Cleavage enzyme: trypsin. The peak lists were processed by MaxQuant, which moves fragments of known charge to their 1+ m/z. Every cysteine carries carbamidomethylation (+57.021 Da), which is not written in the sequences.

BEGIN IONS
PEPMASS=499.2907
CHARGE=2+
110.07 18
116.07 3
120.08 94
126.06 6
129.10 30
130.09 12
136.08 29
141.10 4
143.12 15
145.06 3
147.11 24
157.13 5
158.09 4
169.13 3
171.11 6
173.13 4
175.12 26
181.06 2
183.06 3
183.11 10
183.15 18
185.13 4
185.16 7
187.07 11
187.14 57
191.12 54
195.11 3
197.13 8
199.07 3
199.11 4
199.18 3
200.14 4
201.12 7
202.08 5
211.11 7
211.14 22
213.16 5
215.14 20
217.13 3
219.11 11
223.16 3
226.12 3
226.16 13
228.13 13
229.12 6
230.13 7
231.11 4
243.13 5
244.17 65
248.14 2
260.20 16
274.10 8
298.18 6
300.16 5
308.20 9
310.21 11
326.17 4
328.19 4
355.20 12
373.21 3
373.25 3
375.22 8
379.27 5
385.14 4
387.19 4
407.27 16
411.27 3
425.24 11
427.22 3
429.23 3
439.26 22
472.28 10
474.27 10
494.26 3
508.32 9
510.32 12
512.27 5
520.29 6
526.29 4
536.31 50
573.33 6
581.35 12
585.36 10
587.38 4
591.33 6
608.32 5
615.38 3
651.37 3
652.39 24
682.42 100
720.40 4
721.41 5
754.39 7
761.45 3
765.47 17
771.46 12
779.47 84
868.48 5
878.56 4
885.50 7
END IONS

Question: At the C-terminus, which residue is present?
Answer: K (lysine).

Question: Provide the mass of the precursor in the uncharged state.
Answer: 996.567 Da, where the mass equals 2 times (m/z − 1.00728).

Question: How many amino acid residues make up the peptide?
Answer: Peptide length = 9 residues.

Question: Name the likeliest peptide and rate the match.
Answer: AFPPLVEPK [99%]

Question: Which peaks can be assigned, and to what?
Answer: 682.42 (y6); 120.08 (imm F); 779.47 (y7); 244.17 (y2); 191.12 (a2); 536.31 (int(PPLVE)); 129.10 (y1-H2O); 147.11 (y1); 439.26 (int(PLVE)); 407.27 (int(PPLV)); 226.16 (y2-H2O); 355.20 (y3-H2O); 130.09 (y1-NH3); 310.21 (int(PLV)); 219.11 (b2); 585.36 (y5); 472.28 (y4); 308.20 (int(PPL)); 326.17 (int(VEP)); 373.21 (y3); 761.45 (y7-H2O)

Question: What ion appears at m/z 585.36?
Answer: m/z 585.36 is identified as y5, representing the last 5 residues (LVEPK), charge 1+.